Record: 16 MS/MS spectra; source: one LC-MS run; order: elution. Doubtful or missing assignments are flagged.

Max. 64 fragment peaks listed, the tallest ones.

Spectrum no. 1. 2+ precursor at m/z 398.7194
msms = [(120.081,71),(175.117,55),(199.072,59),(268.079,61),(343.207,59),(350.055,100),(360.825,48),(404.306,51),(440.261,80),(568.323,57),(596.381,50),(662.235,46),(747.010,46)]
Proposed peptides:
#1 IDQPPAR 98%
Molecular formula: C34H57N11O11 | Monoisotopic mass: 795.4239 Da | Matched intensity: 32% | Measured neutral mass: 795.424 Da | Peptide ends: one end was not made by the enzyme
Ion assignments:
  175.12 y1
  343.21 y3
  440.26 y4
  568.32 y5

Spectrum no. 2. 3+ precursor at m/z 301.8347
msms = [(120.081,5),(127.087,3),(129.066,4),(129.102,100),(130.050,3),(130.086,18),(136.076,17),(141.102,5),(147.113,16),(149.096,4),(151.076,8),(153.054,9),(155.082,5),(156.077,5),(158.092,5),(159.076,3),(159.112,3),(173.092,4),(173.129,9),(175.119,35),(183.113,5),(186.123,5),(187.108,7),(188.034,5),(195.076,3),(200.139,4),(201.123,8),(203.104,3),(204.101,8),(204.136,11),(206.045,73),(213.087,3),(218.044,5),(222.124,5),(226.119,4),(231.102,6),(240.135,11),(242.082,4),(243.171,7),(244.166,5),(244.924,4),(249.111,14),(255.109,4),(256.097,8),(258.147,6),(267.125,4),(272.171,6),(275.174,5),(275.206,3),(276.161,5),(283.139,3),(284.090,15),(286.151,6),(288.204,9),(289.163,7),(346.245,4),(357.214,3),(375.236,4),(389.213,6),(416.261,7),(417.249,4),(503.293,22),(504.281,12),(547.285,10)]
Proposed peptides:
#1 VEKSAGGAGK 70%
Measured neutral mass: 902.482 Da
Ion assignments:
  129.10 y1-H2O
  130.09 y1-NH3
  147.11 y1
  186.12 y2-H2O
  187.11 y2-NH3
  201.12 a2
  204.14 y2
  258.15 b5^2
  275.17 y3
  357.21 b3
  389.21 y5
  547.29 y7

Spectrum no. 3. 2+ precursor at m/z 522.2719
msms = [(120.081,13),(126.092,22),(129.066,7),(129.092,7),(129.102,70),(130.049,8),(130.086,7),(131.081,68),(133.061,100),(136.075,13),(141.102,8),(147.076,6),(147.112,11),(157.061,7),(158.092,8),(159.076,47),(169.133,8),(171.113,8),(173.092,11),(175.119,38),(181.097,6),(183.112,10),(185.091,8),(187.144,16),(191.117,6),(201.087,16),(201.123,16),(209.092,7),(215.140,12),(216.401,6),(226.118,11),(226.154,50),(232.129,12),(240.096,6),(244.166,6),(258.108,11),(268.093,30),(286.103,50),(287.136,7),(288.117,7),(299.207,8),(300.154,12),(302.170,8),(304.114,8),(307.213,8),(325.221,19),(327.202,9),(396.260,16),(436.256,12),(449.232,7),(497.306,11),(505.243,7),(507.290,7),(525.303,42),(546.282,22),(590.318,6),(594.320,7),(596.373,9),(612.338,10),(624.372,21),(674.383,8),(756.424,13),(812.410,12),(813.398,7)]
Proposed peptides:
#1 SAEPKVAEVN 98%
Molecular formula: C44H74N12O17 | Monoisotopic mass: 1042.5295 Da | Matched intensity: 38% | Measured neutral mass: 1042.529 Da | Peptide ends: one end was not made by the enzyme
Ion assignments:
  131.08 a2
  133.06 y1
  159.08 b2
  232.13 y2
  288.12 b3
  299.21 internal KVA
  300.15 internal VAE
  325.22 internal PKV
  396.26 internal PKVA
  525.30 internal PKVAE
  594.32 b6-H2O
  612.34 b6
  624.37 internal PKVAEV
  756.42 y7
  812.41 b8

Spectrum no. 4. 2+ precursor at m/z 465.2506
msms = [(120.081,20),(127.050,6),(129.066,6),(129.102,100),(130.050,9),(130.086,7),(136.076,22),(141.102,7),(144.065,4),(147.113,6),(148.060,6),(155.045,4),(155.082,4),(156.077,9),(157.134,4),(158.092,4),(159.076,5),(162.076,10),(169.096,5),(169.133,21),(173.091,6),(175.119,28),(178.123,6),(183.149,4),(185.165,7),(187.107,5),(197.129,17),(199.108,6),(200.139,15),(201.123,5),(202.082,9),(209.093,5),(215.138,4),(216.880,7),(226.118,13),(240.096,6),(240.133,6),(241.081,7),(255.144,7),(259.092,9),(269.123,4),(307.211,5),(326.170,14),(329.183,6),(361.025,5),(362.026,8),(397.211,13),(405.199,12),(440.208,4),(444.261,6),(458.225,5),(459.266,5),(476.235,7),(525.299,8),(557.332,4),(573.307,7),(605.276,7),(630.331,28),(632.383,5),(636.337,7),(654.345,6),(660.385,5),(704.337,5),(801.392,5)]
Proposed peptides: unidentified
Measured neutral mass: 928.487 Da

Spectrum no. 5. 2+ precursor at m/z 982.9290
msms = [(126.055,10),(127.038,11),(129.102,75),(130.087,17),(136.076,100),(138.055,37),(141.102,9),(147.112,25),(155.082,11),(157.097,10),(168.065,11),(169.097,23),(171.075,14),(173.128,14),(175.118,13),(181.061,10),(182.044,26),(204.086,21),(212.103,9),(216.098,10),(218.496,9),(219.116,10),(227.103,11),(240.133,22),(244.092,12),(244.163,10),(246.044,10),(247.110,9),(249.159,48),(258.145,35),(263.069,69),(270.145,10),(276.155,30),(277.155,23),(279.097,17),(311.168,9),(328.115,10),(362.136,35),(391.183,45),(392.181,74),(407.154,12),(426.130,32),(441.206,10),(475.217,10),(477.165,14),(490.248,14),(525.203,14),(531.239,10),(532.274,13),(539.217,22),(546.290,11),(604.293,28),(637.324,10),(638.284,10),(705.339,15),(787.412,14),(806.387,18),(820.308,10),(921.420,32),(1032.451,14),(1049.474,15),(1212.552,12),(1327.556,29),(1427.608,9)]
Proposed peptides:
#1 LYDM[+15.9949]VDYQDTTNVDEK 99%
Molecular formula: C83H125N19O34S | Monoisotopic mass: 1963.8357 Da | Matched intensity: 68% | Measured neutral mass: 1963.843 Da | Peptide ends: one end was not made by the enzyme
Ion assignments:
  129.10 y1-H2O
  130.09 y1-NH3
  136.08 imm. Y
  147.11 y1
  216.10 internal TN
  219.12 internal M[+15.9949]V-CO
  244.09 internal QD
  247.11 internal M[+15.9949]V
  249.16 a2
  258.15 y2-H2O
  263.07 internal DM[+15.9949]
  276.16 y2
  277.16 b2
  279.10 internal YD
  362.14 internal DM[+15.9949]V
  391.18 y3
  392.18 b3
  407.15 internal DYQ
  426.13 internal YDM[+15.9949]
  475.22 b4-CH4SO
  477.17 internal DM[+15.9949]VD
  490.25 y4
  525.20 internal YDM[+15.9949]V
  539.22 b4
  604.29 y5
  638.28 b5
  705.34 y6
  806.39 y7
  921.42 y8
  1032.45 y9-NH3
  1049.47 y9
  1327.56 y11

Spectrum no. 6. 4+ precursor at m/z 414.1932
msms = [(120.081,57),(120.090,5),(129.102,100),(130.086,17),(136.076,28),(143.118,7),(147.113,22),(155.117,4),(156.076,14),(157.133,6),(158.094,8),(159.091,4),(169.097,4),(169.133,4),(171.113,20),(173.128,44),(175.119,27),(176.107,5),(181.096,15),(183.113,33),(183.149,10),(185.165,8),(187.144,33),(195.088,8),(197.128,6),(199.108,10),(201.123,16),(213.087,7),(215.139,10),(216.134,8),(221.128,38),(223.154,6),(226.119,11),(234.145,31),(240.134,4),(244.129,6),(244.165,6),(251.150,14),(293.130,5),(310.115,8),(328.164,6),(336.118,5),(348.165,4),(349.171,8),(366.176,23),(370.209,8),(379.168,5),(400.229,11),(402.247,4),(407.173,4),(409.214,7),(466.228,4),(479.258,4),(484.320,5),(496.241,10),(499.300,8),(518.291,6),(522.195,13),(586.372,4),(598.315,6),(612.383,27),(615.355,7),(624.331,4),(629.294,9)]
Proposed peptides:
#1 PTFPDGHDYKFDSK 99%
Molecular formula: C76H104N18O24 | Monoisotopic mass: 1652.7471 Da | Matched intensity: 44% | Measured neutral mass: 1652.744 Da | Peptide ends: one end was not made by the enzyme
Ion assignments:
  120.08 imm. F
  129.10 y1-H2O
  130.09 y1-NH3
  136.08 imm. Y
  147.11 y1
  171.11 a2
  181.10 b2-H2O
  199.11 b2
  216.13 y2-H2O
  234.15 y2
  310.12 internal DGH
  328.16 b3-H2O
  349.17 y3
  366.18 y9^3
  496.24 y4
  522.20 internal PDGHD
  624.33 y5

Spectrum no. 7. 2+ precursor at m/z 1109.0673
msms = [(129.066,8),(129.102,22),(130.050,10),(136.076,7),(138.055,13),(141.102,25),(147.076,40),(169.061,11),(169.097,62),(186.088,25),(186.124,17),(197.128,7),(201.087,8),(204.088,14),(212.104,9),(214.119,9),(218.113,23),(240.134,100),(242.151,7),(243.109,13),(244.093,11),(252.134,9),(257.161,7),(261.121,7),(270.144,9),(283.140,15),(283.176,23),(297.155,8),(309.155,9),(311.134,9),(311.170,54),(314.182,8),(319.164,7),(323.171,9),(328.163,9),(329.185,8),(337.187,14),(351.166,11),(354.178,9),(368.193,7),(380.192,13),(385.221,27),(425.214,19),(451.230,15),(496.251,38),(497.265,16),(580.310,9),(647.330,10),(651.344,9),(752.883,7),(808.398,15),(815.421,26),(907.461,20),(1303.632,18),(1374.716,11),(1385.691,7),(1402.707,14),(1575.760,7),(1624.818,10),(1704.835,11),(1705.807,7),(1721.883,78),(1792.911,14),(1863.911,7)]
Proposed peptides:
#1 GQPAAAPPAAGREEVPATGGLTAQ 99%
Molecular formula: C94H153N29O33 | Monoisotopic mass: 2216.1186 Da | Matched intensity: 58% | Measured neutral mass: 2216.120 Da | Peptide ends: one end was not made by the enzyme
Ion assignments:
  129.07 y1-H2O
  130.05 y1-NH3
  147.08 y1
  169.06 b2-NH3
  186.09 b2
  201.09 y2-NH3
  214.12 internal AAA
  218.11 y2
  240.13 internal PAA
  252.13 internal PAT-H2O
  270.14 internal PAT
  283.14 b3
  297.16 internal QPA
  311.17 internal PAAA
  319.16 y3
  337.19 internal AAPP
  354.18 b4
  368.19 internal QPAA
  425.21 b5
  496.25 b6
  647.33 y7
  815.42 y9
  1303.63 b14
  1374.72 a15
  1385.69 y14
  1402.71 b15
  1624.82 y17
  1704.84 y18-NH3
  1721.88 y18
  1792.91 y19

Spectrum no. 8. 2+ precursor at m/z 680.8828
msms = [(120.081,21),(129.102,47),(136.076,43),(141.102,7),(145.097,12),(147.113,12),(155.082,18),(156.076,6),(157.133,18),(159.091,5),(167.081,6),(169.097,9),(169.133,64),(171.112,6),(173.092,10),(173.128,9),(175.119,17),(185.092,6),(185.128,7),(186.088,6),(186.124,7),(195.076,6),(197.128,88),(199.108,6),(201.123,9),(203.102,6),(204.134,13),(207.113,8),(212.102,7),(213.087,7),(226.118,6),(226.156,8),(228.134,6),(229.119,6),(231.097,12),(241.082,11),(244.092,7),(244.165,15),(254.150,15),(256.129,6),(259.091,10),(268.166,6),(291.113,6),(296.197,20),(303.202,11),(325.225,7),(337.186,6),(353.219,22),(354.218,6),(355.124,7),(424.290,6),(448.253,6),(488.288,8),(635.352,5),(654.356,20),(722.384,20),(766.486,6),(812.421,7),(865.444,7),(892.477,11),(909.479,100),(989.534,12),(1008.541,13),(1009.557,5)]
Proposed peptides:
#1 GVPVVPGTPGPVER 90%
Molecular formula: C61H101N17O18 | Monoisotopic mass: 1359.7510 Da | Matched intensity: 31% | Measured neutral mass: 1359.751 Da | Peptide ends: one end was not made by the enzyme
Ion assignments:
  129.10 a2
  175.12 y1
  226.16 a3
  254.15 b3
  256.13 internal PGT
  296.20 internal VPV
  325.23 a4
  353.22 b4
  654.36 y6
  812.42 y8
  909.48 y9
  1008.54 y10

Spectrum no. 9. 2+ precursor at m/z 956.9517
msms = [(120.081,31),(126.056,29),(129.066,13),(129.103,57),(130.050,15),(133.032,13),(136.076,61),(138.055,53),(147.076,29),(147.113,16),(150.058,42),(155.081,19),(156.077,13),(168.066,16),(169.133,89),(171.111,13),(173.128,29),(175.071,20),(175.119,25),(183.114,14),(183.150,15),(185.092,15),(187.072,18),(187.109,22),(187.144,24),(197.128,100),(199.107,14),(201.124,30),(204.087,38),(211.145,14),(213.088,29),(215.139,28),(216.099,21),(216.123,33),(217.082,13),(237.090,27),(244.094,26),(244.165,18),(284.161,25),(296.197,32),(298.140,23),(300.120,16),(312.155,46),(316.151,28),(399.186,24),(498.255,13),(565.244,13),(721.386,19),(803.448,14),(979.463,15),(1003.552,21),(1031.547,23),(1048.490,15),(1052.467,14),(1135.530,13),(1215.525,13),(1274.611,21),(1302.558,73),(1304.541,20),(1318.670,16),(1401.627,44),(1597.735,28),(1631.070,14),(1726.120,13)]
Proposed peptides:
#1 ISDPVVSYRETVGGESSM 90%
Molecular formula: C80H129N21O31S | Monoisotopic mass: 1911.8884 Da | Matched intensity: 34% | Measured neutral mass: 1911.889 Da | Peptide ends: one end was not made by the enzyme
Ion assignments:
  136.08 imm. Y
  150.06 y1
  173.13 a2
  183.11 b2-H2O
  201.12 b2
  237.09 y2
  244.09 internal GGE
  296.20 internal PVV
  298.14 b3-H2O
  300.12 internal SDP
  312.16 internal DPV
  316.15 b3
  399.19 internal SDPV
  1052.47 y10
  1215.53 y11
  1302.56 y12
  1401.63 y13
  1597.74 y15

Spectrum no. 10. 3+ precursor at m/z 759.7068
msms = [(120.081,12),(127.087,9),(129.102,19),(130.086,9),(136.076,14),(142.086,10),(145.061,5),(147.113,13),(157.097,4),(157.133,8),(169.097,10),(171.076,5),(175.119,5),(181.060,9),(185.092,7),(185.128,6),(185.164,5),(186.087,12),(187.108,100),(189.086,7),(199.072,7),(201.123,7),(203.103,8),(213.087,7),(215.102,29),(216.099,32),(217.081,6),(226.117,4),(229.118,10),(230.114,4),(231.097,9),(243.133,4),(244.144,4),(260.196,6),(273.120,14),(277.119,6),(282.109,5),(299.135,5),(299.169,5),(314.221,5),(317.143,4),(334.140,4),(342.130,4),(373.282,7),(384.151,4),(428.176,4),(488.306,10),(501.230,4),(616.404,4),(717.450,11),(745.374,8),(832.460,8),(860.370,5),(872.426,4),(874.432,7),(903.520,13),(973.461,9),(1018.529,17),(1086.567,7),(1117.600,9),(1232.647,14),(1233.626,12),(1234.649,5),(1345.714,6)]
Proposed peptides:
#1 DVSQTESGQLDVDADTKDLLK 99%
Molecular formula: C94H157N25O40 | Monoisotopic mass: 2276.1020 Da | Matched intensity: 47% | Measured neutral mass: 2276.099 Da | Peptide ends: one end was not made by the enzyme
Ion assignments:
  129.10 y1-H2O
  130.09 y1-NH3
  147.11 y1
  187.11 a2
  215.10 b2
  260.20 y2
  273.12 internal SGQ
  299.14 internal SQT-H2O
  299.17 internal GQL
  317.14 internal SQT
  373.28 y3
  488.31 y4
  616.40 y5
  717.45 y6
  903.52 y8
  1018.53 y9
  1117.60 y10
  1232.65 y11
  1345.71 y12

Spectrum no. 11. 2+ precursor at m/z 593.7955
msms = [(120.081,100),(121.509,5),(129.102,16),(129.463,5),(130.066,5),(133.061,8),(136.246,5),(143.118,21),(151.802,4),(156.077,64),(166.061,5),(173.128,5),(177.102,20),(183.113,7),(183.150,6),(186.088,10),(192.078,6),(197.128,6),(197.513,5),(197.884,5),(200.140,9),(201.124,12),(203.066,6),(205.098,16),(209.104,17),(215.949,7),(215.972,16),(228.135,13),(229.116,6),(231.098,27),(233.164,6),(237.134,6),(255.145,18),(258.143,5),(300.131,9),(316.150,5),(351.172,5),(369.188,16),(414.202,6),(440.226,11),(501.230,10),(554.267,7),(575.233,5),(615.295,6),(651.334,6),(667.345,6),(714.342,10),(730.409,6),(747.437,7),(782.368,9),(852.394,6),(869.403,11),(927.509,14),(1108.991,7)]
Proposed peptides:
#1 FGISDLNANVH 99%
Molecular formula: C52H79N15O17 | Monoisotopic mass: 1185.5778 Da | Matched intensity: 57% | Measured neutral mass: 1185.576 Da | Peptide ends: one end was not made by the enzyme
Ion assignments:
  120.08 imm. F
  156.08 y1
  173.13 internal IS-CO
  177.10 a2
  183.11 internal IS-H2O
  186.09 internal NA
  200.14 internal LN-CO
  201.12 internal IS
  203.07 internal SD
  205.10 b2
  228.14 internal LN
  229.12 internal DL
  237.13 y2-H2O
  255.15 y2
  258.14 internal GIS
  300.13 internal NAN
  316.15 internal ISD
  369.19 y3
  440.23 y4
  554.27 y5
  667.35 y6
  869.40 y8

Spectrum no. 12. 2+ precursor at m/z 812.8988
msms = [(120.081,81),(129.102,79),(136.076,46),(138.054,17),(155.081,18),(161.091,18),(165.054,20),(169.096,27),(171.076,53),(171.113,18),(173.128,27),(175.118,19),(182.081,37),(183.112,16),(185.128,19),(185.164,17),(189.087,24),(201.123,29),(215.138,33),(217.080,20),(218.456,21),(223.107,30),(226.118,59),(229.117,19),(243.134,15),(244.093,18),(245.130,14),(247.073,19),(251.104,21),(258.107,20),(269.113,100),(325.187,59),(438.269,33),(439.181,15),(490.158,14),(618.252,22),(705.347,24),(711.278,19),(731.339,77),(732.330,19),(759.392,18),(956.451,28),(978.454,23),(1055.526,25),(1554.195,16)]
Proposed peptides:
#1 MDQDKLPQVISTSY 99%
Molecular formula: C70H113N17O25S | Monoisotopic mass: 1623.7814 Da | Matched intensity: 37% | Measured neutral mass: 1623.783 Da | Peptide ends: one end was not made by the enzyme
Ion assignments:
  136.08 imm. Y
  182.08 y1
  247.07 b2
  251.10 y2-H2O
  269.11 y2
  325.19 internal PQV
  438.27 internal LPQV
  439.18 y4-H2O
  490.16 b4
  618.25 b5
  731.34 b6
  956.45 b8
  1055.53 b9

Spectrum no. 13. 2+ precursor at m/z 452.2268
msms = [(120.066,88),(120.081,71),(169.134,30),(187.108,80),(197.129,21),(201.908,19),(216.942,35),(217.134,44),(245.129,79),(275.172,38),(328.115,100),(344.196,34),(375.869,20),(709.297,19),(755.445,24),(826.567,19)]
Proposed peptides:
#1 FPVPDDIT 45%
Measured neutral mass: 902.439 Da
Ion assignments:
  120.07 y1
  120.08 imm. F
  169.13 internal PV-CO
  197.13 internal PV
  217.13 a2
  245.13 b2
  328.12 internal PDD
  344.20 b3

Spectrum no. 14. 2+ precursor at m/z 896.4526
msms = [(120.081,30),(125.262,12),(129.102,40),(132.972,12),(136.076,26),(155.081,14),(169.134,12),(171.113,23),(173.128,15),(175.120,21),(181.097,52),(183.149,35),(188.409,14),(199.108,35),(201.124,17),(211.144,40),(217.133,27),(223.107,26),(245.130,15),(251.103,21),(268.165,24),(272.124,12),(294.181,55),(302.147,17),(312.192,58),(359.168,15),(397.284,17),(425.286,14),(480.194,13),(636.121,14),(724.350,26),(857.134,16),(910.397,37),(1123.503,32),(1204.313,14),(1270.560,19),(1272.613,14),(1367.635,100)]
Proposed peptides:
#1 IPTLPFGGVGESGNGAYR 90%
Molecular formula: C80H122N22O25 | Monoisotopic mass: 1790.8951 Da | Matched intensity: 64% | Measured neutral mass: 1790.891 Da | Peptide ends: one end was not made by the enzyme
Ion assignments:
  120.08 imm. F
  136.08 imm. Y
  171.11 internal PT-CO
  175.12 y1
  181.10 internal PT-H2O
  183.15 a2
  199.11 internal PT
  211.14 b2
  217.13 internal PF-CO
  245.13 internal PF
  294.18 b3-H2O
  312.19 b3
  724.35 y7
  910.40 y9
  1123.50 y12
  1270.56 y13
  1367.64 y14

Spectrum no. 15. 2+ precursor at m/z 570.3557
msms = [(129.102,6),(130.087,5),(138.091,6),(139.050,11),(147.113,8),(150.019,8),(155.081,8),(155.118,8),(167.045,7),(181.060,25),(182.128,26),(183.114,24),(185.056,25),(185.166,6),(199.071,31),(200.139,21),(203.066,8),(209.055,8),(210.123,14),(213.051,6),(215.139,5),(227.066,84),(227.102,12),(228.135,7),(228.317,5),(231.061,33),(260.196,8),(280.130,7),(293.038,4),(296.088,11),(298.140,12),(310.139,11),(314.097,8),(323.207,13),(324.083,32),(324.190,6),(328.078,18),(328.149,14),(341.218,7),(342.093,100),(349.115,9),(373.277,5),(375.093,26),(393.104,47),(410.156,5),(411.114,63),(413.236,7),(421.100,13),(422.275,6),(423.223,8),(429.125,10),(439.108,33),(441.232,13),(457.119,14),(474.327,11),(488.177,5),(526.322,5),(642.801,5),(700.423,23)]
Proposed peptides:
#1 QVLVPETLLK 90%
Molecular formula: C53H94N12O15 | Monoisotopic mass: 1138.6962 Da | Matched intensity: 15% | Measured neutral mass: 1138.697 Da | Peptide ends: one end was not made by the enzyme
Ion assignments:
  129.10 y1-H2O
  130.09 y1-NH3
  147.11 y1
  200.14 a2
  210.12 b2-H2O
  228.14 b2
  260.20 y2
  323.21 b3-H2O
  324.19 b3-NH3
  341.22 b3
  373.28 y3
  422.28 b4-H2O
  474.33 y4
  700.42 y6

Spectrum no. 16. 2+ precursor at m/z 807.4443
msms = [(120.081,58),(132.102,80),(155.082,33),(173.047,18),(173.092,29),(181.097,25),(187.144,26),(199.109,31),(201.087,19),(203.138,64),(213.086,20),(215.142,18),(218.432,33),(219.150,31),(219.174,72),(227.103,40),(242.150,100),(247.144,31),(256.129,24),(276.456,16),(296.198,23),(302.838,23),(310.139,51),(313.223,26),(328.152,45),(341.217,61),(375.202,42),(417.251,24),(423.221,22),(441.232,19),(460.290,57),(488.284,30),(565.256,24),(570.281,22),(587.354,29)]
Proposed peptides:
#1 AGIVFVGPTPETIEAL 85%
Molecular formula: C75H120N16O23 | Monoisotopic mass: 1612.8712 Da | Matched intensity: 53% | Measured neutral mass: 1612.874 Da | Peptide ends: one end was not made by the enzyme
Ion assignments:
  120.08 imm. F
  132.10 y1
  203.14 y2
  242.15 b3
  256.13 internal GPT
  310.14 internal TPE-H2O
  313.22 a4
  328.15 internal TPE
  341.22 b4
  417.25 internal GIVF
  441.23 internal PETI
  460.29 a5
  488.28 b5
  587.35 b6

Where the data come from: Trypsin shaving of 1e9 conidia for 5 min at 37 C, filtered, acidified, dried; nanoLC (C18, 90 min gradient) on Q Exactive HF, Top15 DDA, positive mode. Conditions of this sample: material: conidial surface peptides (trypsin shaving); medium: potato dextrose agar. Peptides were produced with trypsin as the protease. The instrument used was Q Exactive HF.